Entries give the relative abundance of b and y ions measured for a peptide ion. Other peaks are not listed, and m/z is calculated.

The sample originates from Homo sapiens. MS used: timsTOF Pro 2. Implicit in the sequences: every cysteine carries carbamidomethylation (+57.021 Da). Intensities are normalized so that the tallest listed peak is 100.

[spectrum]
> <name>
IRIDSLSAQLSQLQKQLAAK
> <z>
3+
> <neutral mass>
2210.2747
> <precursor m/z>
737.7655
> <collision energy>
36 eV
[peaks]
(557.833,100) "y10++"
(857.497,99) "y16++"
(492.777,84) "b9++"
(678.404,69) "y12++"
(962.055,62) "b17++"
(549.319,61) "b10++"
(530.330,60) "y5"
(899.567,45) "y8"
(428.748,44) "b8++"
(585.336,43) "b5"
(498.303,42) "b4"
(514.317,40) "y9++"
(393.229,36) "b7++"
(658.425,36) "y6"
(856.489,36) "b8"
(592.835,35) "b11++"
(1033.092,35) "b19++"
(1513.870,35) "y14"
(786.483,34) "y7"
(1114.658,34) "y10"
(402.271,33) "y4"
(997.573,33) "b18++"
(218.150,32) "y2"
(984.547,32) "b9"
(1097.631,32) "b10"
(1681.960,30) "b15"
(656.865,28) "b12++"
(785.452,28) "b7"
(1049.603,26) "y19++"
(1355.801,26) "y12"
(713.407,25) "b13++"
(1312.722,25) "b12"
(1227.742,24) "y11"
(289.187,23) "y3"
(1425.806,21) "b13"
(971.552,13) "y18++"
(1027.626,11) "y9"
(698.420,10) "b6"
(905.513,10) "b16++"
(1184.663,10) "b11"
(614.375,10) "y11++"
(713.922,10) "y13++"
(1426.838,10) "y13"

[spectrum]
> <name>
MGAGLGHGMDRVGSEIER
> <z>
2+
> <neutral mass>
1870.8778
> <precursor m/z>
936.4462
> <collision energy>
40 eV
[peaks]
(945.511,100) "y8"
(812.354,96) "b9"
(1568.731,58) "b16"
(927.381,21) "b10"
(1455.647,21) "b15"

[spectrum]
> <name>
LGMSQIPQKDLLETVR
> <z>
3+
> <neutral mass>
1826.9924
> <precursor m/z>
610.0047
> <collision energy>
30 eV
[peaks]
(599.843,100) "y10++"
(656.385,79) "y11++"
(973.568,66) "y8"
(504.278,61) "y4"
(1198.679,59) "y10"
(857.961,53) "y15++"
(375.235,39) "y3"
(845.473,35) "y7"
(517.244,30) "b5"
(763.930,27) "y13++"
(630.328,26) "b6"
(829.451,24) "y14++"
(487.287,22) "y8++"
(827.448,21) "b15++"
(617.362,20) "y5"
(549.784,9) "b10++"

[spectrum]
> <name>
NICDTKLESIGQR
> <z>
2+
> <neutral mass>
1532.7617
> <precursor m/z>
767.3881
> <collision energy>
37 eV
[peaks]
(1061.493,100) "b9"
(974.461,78) "b8"
(802.442,72) "y7"
(560.315,67) "y5"
(360.199,50) "y3"
(1031.584,50) "y9"
(689.358,46) "y6"
(1174.577,20) "b10"
(388.165,19) "b3"

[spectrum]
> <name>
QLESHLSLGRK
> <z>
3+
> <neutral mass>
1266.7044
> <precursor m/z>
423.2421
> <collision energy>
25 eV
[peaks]
(560.352,100) "y5"
(449.267,85) "y8++"
(405.751,75) "y7++"
(473.319,69) "y4"
(371.193,54) "b3"
(513.788,54) "y9++"
(810.494,48) "y7"
(673.436,21) "y6"

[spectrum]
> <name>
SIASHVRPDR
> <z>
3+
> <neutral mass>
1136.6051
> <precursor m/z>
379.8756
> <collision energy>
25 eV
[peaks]
(469.252,100) "y8++"
(525.794,85) "y9++"
(376.214,74) "b7++"
(290.146,73) "y2"
(433.733,73) "y7++"
(387.199,53) "y3"
(390.217,49) "y6++"
(642.368,15) "y5"